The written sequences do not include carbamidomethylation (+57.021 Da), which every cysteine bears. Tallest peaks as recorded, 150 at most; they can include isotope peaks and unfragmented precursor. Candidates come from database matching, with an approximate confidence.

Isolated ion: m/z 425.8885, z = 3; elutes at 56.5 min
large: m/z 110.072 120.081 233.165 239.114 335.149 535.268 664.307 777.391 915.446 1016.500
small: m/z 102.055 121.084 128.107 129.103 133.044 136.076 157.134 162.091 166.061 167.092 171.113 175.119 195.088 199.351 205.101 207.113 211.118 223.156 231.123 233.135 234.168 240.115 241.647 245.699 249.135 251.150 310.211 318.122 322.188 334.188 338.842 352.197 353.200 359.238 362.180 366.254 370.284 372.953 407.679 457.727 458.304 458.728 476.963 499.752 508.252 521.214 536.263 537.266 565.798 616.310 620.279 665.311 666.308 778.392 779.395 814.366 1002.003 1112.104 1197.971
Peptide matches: {"FITHLESLCR": "99%"}
Modifications: only the fixed ones; Chemical formula: C56H90N16O16S; Monoisotopic mass: 1274.6441 Da; Mass error: -0.4 ppm; Explained intensity: 67%; Bond coverage: 7 of 9
Annotation:
175.119: y1
335.149: y2
535.268: y4
664.307: y5
777.391: y6
457.727: y7(2+)
508.252: y8(2+)
318.122: y2-NH3
233.165: a2
211.118: int TH-CO
223.156: int HL-CO
239.114: int TH
251.150: int HL
334.188: int ITH-H2O
352.197: int ITH
102.055: immonium E
110.072: immonium H
120.081: immonium F
133.044: immonium C(cam)
121.084: immonium F+i
234.168: a2+i
240.115: int TH+i
353.200: int ITH+i
665.311: y5+i
666.308: y5+2i
778.392: y6+i
779.395: y6+2i

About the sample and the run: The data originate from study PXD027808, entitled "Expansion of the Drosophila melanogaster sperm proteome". Sample organism: Drosophila melanogaster. Recorded for this sample: strain: w1118; material: sperm from seminal vesicles; time: 7 days old; medium: cornmeal medium. The protease here was trypsin. Instrument used: Q Exactive.